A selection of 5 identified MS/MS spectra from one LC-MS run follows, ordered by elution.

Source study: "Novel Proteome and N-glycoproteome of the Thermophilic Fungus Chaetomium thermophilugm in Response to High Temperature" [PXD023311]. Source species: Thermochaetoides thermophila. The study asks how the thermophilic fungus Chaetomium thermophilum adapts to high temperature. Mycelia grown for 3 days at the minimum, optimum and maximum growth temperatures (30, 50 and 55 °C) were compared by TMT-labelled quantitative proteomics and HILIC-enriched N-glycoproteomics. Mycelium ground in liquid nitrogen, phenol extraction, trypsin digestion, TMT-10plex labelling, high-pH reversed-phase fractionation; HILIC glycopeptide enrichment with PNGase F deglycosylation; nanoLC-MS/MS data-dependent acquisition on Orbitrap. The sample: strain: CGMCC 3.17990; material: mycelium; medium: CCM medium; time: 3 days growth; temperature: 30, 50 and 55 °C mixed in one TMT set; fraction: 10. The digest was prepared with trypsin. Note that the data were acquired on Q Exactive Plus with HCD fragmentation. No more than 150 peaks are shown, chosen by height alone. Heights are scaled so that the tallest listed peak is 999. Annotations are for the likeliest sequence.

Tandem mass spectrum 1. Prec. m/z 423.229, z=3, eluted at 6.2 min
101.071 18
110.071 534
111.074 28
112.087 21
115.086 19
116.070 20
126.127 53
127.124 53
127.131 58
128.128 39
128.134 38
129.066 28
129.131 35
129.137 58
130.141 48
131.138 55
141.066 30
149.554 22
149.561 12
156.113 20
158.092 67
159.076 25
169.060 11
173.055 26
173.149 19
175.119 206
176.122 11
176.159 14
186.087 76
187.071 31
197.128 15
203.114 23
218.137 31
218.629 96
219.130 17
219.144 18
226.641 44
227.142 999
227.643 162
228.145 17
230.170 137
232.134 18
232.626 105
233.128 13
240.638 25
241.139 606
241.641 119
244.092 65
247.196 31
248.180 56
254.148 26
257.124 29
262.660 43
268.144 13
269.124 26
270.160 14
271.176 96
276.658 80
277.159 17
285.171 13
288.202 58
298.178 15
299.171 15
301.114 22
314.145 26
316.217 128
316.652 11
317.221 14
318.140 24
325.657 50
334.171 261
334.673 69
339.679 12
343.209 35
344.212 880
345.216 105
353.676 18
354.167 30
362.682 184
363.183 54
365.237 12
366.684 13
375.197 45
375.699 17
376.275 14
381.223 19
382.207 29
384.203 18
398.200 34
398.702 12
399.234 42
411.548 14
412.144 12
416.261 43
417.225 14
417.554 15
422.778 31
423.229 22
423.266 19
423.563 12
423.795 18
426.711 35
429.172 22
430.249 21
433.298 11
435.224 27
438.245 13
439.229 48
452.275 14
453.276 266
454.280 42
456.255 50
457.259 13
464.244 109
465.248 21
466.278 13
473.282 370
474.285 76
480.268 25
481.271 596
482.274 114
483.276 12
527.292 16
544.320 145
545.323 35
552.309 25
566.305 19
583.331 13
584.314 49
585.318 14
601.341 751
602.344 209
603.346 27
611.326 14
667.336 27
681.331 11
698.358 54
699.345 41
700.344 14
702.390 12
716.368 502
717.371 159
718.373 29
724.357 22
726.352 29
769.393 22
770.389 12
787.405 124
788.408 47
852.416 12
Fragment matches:
175.119,y1
288.202,y2
416.261,y3
473.282,y4
544.320,y5
601.341,y6
716.368,y7
787.405,y8
344.212,b1
481.271,b2
241.139,b2²⁺
552.309,b3
276.658,b3²⁺
667.336,b4
334.171,b4²⁺
724.357,b5
362.682,b5²⁺
398.200,b6²⁺
852.416,b7
426.711,b7²⁺
158.092,y1-NH3
271.176,y2-NH3
399.234,y3-NH3
456.255,y4-NH3
527.292,y5-NH3
584.314,y6-NH3
698.358,y7-H2O
699.345,y7-NH3
769.393,y8-H2O
464.244,b2-NH3
232.134,b2-H2O²⁺
232.626,b2-NH3²⁺
268.144,b3-NH3²⁺
325.657,b4-NH3²⁺
353.676,b5-H2O²⁺
354.167,b5-NH3²⁺
316.217,a1
453.276,a2
417.225,precursor-H2O³⁺
417.554,precursor-NH3³⁺
423.229,precursor³⁺
129.066,int. GA
159.076,int. AD-CO
173.055,int. DG
186.087,int. GQ
187.071,int. AD
244.092,int. ADG
257.124,int. AGQ
299.171,int. GQL
301.114,int. DGAG
314.145,int. GAGQ
101.071,imm Q
110.071,imm H
112.087,imm R-NH3
230.170,whole tag
126.127,reporter ion
127.124,reporter ion
127.131,reporter ion
128.128,reporter ion
128.134,reporter ion
129.131,reporter ion
129.137,reporter ion
130.141,reporter ion
131.138,reporter ion
111.074,imm H iso1
176.122,y1 iso1
233.128,b2-NH3²⁺ iso1
241.641,b2²⁺ iso1
277.159,b3²⁺ iso1
317.221,a1 iso1
334.673,b4²⁺ iso1
345.216,b1 iso1
363.183,b5²⁺ iso1
398.702,b6²⁺ iso1
423.563,precursor³⁺ iso1
454.280,a2 iso1
457.259,y4-NH3 iso1
465.248,b2-NH3 iso1
474.285,y4 iso1
482.274,b2 iso1
483.276,b2 iso2
545.323,y5 iso1
585.318,y6-NH3 iso1
602.344,y6 iso1
603.346,y6 iso2
700.344,y7-NH3 iso1
717.371,y7 iso1
718.373,y7 iso2
788.408,y8 iso1
Suggested sequence: (+229.16)-NHADGAGQLR [99%]

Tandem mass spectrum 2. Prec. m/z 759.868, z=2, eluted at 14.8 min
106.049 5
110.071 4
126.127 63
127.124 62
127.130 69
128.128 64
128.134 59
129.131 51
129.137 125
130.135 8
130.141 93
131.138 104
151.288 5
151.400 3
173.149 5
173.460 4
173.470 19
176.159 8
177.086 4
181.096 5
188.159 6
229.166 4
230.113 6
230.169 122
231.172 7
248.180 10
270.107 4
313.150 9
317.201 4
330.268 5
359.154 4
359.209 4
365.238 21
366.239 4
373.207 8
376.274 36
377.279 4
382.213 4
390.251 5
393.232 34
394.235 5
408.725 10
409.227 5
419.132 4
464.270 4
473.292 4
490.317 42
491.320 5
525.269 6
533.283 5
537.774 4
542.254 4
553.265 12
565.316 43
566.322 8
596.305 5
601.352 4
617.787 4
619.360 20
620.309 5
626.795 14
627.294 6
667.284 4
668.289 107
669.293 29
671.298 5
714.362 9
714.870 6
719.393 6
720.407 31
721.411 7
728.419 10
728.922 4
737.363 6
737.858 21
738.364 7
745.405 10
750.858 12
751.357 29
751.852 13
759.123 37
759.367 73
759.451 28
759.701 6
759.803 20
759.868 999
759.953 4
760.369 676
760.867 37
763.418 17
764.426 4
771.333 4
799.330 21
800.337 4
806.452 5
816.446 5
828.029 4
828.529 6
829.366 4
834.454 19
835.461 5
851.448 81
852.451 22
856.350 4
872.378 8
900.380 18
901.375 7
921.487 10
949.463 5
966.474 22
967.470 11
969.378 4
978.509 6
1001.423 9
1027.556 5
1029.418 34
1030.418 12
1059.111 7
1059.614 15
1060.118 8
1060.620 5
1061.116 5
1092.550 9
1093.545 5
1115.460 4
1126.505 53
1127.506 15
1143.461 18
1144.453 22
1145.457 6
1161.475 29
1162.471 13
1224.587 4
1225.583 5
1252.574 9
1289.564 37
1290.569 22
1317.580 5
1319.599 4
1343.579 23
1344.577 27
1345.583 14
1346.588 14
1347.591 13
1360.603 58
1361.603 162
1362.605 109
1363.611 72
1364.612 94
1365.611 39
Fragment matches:
376.274,y1
490.317,y2
619.360,y3
720.407,y4
851.448,y5
966.474,y6
1126.505,y7
393.232,b1
553.265,b2
668.289,b3
799.330,b4
900.380,b5
1029.418,b6
1143.461,b7
473.292,y2-NH3
601.352,y3-H2O
365.238,a1
525.269,a2
771.333,a4
872.378,a5
1001.423,a6
1115.460,a7
750.858,precursor-H2O²⁺
751.357,precursor-NH3²⁺
759.868,precursor²⁺
230.169,whole tag
126.127,reporter ion
127.124,reporter ion
127.130,reporter ion
128.128,reporter ion
128.134,reporter ion
129.131,reporter ion
129.137,reporter ion
130.135,reporter ion
130.141,reporter ion
131.138,reporter ion
231.172,whole tag iso1
366.239,a1 iso1
377.279,y1 iso1
394.235,b1 iso1
491.320,y2 iso1
669.293,b3 iso1
721.411,y4 iso1
760.369,precursor²⁺ iso1
760.867,precursor²⁺ iso2
800.337,b4 iso1
852.451,y5 iso1
901.375,b5 iso1
967.470,y6 iso1
1030.418,b6 iso1
1127.506,y7 iso1
Suggested sequence: (+229.16)-YC(+57.02)DMTENK(+229.16) [99%]

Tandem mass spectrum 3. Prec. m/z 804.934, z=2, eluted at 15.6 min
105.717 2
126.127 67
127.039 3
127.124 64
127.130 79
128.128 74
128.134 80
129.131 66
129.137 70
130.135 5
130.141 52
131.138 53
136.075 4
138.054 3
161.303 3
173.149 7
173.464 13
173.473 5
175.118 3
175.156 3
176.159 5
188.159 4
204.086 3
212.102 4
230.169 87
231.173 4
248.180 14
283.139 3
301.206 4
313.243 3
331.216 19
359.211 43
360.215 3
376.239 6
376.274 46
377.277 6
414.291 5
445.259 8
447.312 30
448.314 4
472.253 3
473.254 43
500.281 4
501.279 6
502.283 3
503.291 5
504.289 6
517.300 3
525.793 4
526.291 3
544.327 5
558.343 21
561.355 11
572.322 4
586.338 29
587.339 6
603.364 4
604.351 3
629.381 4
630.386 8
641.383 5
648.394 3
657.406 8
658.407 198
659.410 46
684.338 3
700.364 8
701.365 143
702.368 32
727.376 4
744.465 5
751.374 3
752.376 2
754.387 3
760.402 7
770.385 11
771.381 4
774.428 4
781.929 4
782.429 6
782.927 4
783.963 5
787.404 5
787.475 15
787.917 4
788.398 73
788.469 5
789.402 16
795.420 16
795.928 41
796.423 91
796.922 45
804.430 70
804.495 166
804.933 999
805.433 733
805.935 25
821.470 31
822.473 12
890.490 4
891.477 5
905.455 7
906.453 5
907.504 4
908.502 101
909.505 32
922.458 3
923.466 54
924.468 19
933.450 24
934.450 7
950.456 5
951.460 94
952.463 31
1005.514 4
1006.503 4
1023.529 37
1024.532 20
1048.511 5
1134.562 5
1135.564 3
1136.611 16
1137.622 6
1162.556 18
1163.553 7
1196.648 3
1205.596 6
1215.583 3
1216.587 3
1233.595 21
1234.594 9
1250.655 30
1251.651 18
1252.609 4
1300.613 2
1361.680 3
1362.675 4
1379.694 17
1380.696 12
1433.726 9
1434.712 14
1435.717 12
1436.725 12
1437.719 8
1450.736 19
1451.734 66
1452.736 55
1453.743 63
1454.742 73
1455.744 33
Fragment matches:
376.274,y1
447.312,y2
561.355,y3
658.407,y4
821.470,y5
908.502,y6
1023.529,y7
1136.611,y8
1250.655,y9
359.211,b1
473.254,b2
586.338,b3
701.365,b4
788.398,b5
951.460,b6
1048.511,b7
1162.556,b8
1233.595,b9
544.327,y3-NH3
641.383,y4-NH3
890.490,y6-H2O
891.477,y6-NH3
1005.514,y7-H2O
1006.503,y7-NH3
684.338,b4-NH3
770.385,b5-H2O
933.450,b6-H2O
1215.583,b9-H2O
331.216,a1
445.259,a2
558.343,a3
760.402,a5
923.466,a6
1134.562,a8
1205.596,a9
795.928,precursor-H2O²⁺
796.423,precursor-NH3²⁺
804.933,precursor²⁺
212.102,int. PN
283.139,int. PNA
136.075,imm Y
230.169,whole tag
126.127,reporter ion
127.124,reporter ion
127.130,reporter ion
128.128,reporter ion
128.134,reporter ion
129.131,reporter ion
129.137,reporter ion
130.135,reporter ion
130.141,reporter ion
131.138,reporter ion
231.173,whole tag iso1
360.215,b1 iso1
377.277,y1 iso1
448.314,y2 iso1
587.339,b3 iso1
659.410,y4 iso1
702.368,b4 iso1
789.402,b5 iso1
796.922,precursor-NH3²⁺ iso1
805.433,precursor²⁺ iso1
805.935,precursor²⁺ iso2
822.473,y5 iso1
909.505,y6 iso1
924.468,a6 iso1
934.450,b6-H2O iso1
952.463,b6 iso1
1024.532,y7 iso1
1135.564,a8 iso1
1137.622,y8 iso1
1163.553,b8 iso1
1216.587,b9-H2O iso1
1234.594,b9 iso1
1251.651,y9 iso1
Suggested sequence: (+229.16)-ENLDSYPNAK(+229.16) [99%]

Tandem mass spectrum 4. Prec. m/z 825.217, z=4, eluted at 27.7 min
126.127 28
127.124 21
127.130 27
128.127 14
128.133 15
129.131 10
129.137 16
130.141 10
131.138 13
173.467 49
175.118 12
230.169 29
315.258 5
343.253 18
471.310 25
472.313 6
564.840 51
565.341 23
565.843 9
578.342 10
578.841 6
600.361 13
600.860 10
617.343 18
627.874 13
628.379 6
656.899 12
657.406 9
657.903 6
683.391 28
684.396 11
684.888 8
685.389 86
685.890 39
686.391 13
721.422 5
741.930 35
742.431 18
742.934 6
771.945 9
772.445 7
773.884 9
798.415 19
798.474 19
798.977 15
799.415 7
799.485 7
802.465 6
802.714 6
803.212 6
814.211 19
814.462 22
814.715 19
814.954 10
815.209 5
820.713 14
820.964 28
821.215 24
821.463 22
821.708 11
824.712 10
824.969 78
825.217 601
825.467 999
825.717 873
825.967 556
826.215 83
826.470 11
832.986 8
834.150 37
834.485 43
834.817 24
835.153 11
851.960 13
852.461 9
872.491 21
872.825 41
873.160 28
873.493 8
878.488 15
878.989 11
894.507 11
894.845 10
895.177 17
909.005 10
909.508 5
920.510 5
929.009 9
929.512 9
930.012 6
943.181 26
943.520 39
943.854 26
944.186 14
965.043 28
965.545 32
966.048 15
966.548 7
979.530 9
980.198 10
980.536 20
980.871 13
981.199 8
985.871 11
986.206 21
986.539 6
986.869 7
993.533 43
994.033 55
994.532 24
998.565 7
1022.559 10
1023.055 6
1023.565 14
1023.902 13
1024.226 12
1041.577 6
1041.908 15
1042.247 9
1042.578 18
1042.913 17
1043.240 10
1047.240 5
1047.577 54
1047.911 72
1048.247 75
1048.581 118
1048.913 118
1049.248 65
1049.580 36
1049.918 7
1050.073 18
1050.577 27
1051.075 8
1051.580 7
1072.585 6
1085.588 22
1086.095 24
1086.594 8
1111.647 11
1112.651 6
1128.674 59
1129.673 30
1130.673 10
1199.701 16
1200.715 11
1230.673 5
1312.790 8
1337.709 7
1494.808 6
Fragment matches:
175.118,y1
617.343,y5
1128.674,y8
564.840,y8²⁺
1199.701,y9
600.361,y9²⁺
1312.790,y10
656.899,y10²⁺
721.422,y11²⁺
771.945,y12²⁺
851.960,y13²⁺
965.043,y15²⁺
1022.559,y16²⁺
834.150,y18³⁺
872.491,y19³⁺
943.181,y21³⁺
985.871,y22³⁺
343.253,b1
471.310,b2
683.391,b4
798.415,b5
578.342,b6²⁺
627.874,b7²⁺
685.389,b8²⁺
741.930,b9²⁺
798.474,b10²⁺
878.488,b11²⁺
929.009,b12²⁺
993.533,b13²⁺
1085.588,b15²⁺
894.507,b18³⁺
1041.908,b22³⁺
1111.647,y8-NH3
315.258,a1
820.713,precursor-H2O⁴⁺
820.964,precursor-NH3⁴⁺
825.217,precursor⁴⁺
230.169,whole tag
126.127,reporter ion
127.124,reporter ion
127.130,reporter ion
128.127,reporter ion
128.133,reporter ion
129.131,reporter ion
129.137,reporter ion
130.141,reporter ion
131.138,reporter ion
472.313,b2 iso1
565.341,y8²⁺ iso1
565.843,y8²⁺ iso2
578.841,b6²⁺ iso1
600.860,y9²⁺ iso1
628.379,b7²⁺ iso1
657.406,y10²⁺ iso1
657.903,y10²⁺ iso2
684.396,b4 iso1
685.890,b8²⁺ iso1
686.391,b8²⁺ iso2
742.431,b9²⁺ iso1
742.934,b9²⁺ iso2
772.445,y12²⁺ iso1
798.977,b10²⁺ iso1
799.415,b5 iso1
799.485,b10²⁺ iso2
821.215,precursor-NH3⁴⁺ iso1
821.463,precursor-NH3⁴⁺ iso2
821.708,precursor-NH3⁴⁺ iso3
825.467,precursor⁴⁺ iso1
825.717,precursor⁴⁺ iso2
825.967,precursor⁴⁺ iso3
834.485,y18³⁺ iso1
834.817,y18³⁺ iso2
835.153,y18³⁺ iso3
852.461,y13²⁺ iso1
872.825,y19³⁺ iso1
873.160,y19³⁺ iso2
873.493,y19³⁺ iso3
878.989,b11²⁺ iso1
894.845,b18³⁺ iso1
895.177,b18³⁺ iso2
929.512,b12²⁺ iso1
930.012,b12²⁺ iso2
943.520,y21³⁺ iso1
943.854,y21³⁺ iso2
944.186,y21³⁺ iso3
965.545,y15²⁺ iso1
966.048,y15²⁺ iso2
966.548,y15²⁺ iso3
986.206,y22³⁺ iso1
986.539,y22³⁺ iso2
986.869,y22³⁺ iso3
994.033,b13²⁺ iso1
994.532,b13²⁺ iso2
1023.055,y16²⁺ iso1
1023.565,y16²⁺ iso2
1042.247,b22³⁺ iso1
1042.578,b22³⁺ iso2
1042.913,b22³⁺ iso3
1086.095,b15²⁺ iso1
1086.594,b15²⁺ iso2
1112.651,y8-NH3 iso1
1129.673,y8 iso1
1130.673,y8 iso2
1200.715,y9 iso1
Suggested sequence: (+229.16)-IQPDDK(+229.16)VDILC(+57.02)TELAPGK(+229.16)PITMR [99%]

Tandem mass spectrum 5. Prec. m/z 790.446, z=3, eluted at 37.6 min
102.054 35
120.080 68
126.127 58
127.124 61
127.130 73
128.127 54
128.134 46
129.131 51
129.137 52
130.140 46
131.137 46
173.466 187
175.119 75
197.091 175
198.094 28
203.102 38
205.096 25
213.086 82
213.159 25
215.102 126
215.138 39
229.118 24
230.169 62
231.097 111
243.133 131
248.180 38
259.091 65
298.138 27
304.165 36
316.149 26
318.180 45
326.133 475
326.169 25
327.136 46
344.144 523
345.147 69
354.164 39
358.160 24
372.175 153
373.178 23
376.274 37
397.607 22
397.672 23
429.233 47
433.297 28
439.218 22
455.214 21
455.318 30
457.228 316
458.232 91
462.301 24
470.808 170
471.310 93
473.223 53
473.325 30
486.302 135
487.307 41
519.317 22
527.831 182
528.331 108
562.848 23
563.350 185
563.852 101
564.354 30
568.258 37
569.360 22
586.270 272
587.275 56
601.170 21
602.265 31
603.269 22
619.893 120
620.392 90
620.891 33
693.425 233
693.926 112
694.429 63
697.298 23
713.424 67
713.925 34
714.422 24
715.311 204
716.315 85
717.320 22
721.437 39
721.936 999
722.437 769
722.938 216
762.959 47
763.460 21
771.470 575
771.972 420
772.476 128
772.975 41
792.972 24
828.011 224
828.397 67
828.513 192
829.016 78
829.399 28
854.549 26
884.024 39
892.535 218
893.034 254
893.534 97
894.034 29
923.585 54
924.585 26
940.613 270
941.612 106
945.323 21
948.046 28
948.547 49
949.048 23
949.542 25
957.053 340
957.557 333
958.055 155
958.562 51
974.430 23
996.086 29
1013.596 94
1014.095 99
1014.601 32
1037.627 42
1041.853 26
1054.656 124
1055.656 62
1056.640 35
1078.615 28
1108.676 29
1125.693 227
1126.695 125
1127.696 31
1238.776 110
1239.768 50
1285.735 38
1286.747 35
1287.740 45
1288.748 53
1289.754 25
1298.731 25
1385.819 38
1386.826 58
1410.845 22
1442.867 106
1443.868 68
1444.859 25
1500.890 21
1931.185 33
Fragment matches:
175.119,y1
486.302,y4
940.613,y6
470.808,y6²⁺
1054.656,y7
527.831,y7²⁺
1125.693,y8
563.350,y8²⁺
1238.776,y9
619.893,y9²⁺
693.425,y10²⁺
1442.867,y11
721.936,y11²⁺
771.470,y12²⁺
828.011,y13²⁺
892.535,y14²⁺
957.053,y15²⁺
1013.596,y16²⁺
215.102,b2
344.144,b3
457.228,b4
586.270,b5
715.311,b6
828.397,b7
923.585,y6-NH3
462.301,y6-NH3²⁺
1037.627,y7-NH3
519.317,y7-NH3²⁺
713.424,y11-NH3²⁺
762.959,y12-NH3²⁺
884.024,y14-NH3²⁺
948.046,y15-H2O²⁺
948.547,y15-NH3²⁺
197.091,b2-H2O
326.133,b3-H2O
439.218,b4-H2O
568.258,b5-H2O
697.298,b6-H2O
316.149,a3
429.233,a4
203.102,int. TE-CO
205.096,int. GF
213.086,int. TE-H2O
213.159,int. LV
215.138,int. TI
231.097,int. TE
243.133,int. EL
259.091,int. EE
304.165,int. VGF
318.180,int. GFI
354.164,int. ELE-H2O
372.175,int. ELE
455.318,int. PK(+229.16)
473.223,int. TELE
569.360,int. NPK(+229.16)
102.054,imm E
120.080,imm F
230.169,whole tag
126.127,reporter ion
127.124,reporter ion
127.130,reporter ion
128.127,reporter ion
128.134,reporter ion
129.131,reporter ion
129.137,reporter ion
130.140,reporter ion
131.137,reporter ion
198.094,b2-H2O iso1
327.136,b3-H2O iso1
345.147,b3 iso1
373.178,int. ELE iso1
458.232,b4 iso1
471.310,y6²⁺ iso1
487.307,y4 iso1
528.331,y7²⁺ iso1
563.852,y8²⁺ iso1
564.354,y8²⁺ iso2
587.275,b5 iso1
620.392,y9²⁺ iso1
620.891,y9²⁺ iso2
693.926,y10²⁺ iso1
694.429,y10²⁺ iso2
713.925,y11-NH3²⁺ iso1
714.422,y11-NH3²⁺ iso2
716.315,b6 iso1
717.320,b6 iso2
722.437,y11²⁺ iso1
722.938,y11²⁺ iso2
763.460,y12-NH3²⁺ iso1
771.972,y12²⁺ iso1
772.476,y12²⁺ iso2
772.975,y12²⁺ iso3
828.513,y13²⁺ iso1
829.016,y13²⁺ iso2
829.399,b7 iso1
893.034,y14²⁺ iso1
893.534,y14²⁺ iso2
894.034,y14²⁺ iso3
924.585,y6-NH3 iso1
941.612,y6 iso1
949.048,y15-NH3²⁺ iso1
949.542,y15-NH3²⁺ iso2
957.557,y15²⁺ iso1
958.055,y15²⁺ iso2
958.562,y15²⁺ iso3
1014.095,y16²⁺ iso1
1014.601,y16²⁺ iso2
1055.656,y7 iso1
1126.695,y8 iso1
1127.696,y8 iso2
1239.768,y9 iso1
1443.868,y11 iso1
1444.859,y11 iso2
Suggested sequence: (+42.01)-ATELEELVGFIANPK(+229.16)PTIR [99%]